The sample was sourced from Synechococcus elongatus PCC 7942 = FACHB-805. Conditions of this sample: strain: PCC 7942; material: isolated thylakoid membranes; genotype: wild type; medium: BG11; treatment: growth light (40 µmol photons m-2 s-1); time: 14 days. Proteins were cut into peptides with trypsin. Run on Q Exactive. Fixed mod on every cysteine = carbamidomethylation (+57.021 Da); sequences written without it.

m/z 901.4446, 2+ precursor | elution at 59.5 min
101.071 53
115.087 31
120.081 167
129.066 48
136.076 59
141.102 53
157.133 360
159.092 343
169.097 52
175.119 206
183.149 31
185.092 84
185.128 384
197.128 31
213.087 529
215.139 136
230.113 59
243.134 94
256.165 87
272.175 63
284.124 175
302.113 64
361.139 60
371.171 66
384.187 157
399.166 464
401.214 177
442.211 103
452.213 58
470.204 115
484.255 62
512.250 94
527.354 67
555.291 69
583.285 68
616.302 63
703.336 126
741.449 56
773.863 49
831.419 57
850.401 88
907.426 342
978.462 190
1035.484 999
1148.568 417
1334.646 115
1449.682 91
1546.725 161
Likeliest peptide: AIAPDWIGAGFSSQPER
Conf.: near certain
Elemental formula: C81H120N22O25; Precursor error: -2.7 ppm; Backbone bonds with an ion: 13 of 16; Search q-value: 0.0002; Precursor neutral mass: 1800.875 Da
Marked peaks: imm(Q) 101.071, imm(F) 120.081, internal GA 129.066, internal AP-CO 141.102, a2 157.133, imm(W) 159.092, internal AP 169.097, y1 175.119, internal PD-CO 185.092, b2 185.128, internal PD 213.087, b3 256.165, internal APD 284.124, internal DW 302.113, y3-NH3 384.187, internal PDW 399.166, y3 401.214, internal APDW 470.204, y4-NH3 512.250, y5 616.302, y6 703.336, y14²⁺ 773.863, y7 850.401, y8 907.426, y9 978.462, y10 1035.484, y11 1148.568, y12 1334.646, y13 1449.682, y14 1546.725